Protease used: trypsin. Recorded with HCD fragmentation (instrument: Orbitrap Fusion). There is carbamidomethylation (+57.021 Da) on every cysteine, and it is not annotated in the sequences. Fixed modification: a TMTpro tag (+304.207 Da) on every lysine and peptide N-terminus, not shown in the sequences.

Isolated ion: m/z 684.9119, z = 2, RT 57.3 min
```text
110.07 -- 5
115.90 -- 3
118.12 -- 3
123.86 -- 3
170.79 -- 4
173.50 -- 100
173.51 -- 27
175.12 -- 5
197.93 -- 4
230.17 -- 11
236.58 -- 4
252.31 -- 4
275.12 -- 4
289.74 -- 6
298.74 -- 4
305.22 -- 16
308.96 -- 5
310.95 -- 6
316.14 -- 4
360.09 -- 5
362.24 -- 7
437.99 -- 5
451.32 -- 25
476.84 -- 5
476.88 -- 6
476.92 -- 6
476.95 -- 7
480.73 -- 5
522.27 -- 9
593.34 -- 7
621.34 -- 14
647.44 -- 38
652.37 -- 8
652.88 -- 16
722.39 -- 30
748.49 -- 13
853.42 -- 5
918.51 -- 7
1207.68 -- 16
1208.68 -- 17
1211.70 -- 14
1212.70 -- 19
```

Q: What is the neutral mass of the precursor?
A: Result 1367.809 Da; calc: (m/z − 1.00728) × 2.

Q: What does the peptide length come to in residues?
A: Length: 7 residues.

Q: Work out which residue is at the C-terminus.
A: Lysine [K].

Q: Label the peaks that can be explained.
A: [(451.32, "y1+ +K"), (647.44, "y3+ +PV"), (748.49, "y4+ +T"), (362.24, "b1+ +G"), (522.27, "b2+ +C"), (621.34, "b3+ +V"), (722.39, "b4+ +T"), (918.51, "b6+ +PV"), (593.34, "a3+"), (305.22, "tag ion")]

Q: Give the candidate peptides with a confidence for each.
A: {"GCVTPVK": 0.99}

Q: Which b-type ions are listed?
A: b1, b2, b3, b4 and b6.

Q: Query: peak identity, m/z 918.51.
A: m/z 918.51 is due to b6+, that is, the first 6 residues (GCVTPV), charge 1+.

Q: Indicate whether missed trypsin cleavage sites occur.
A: Missed sites: 0.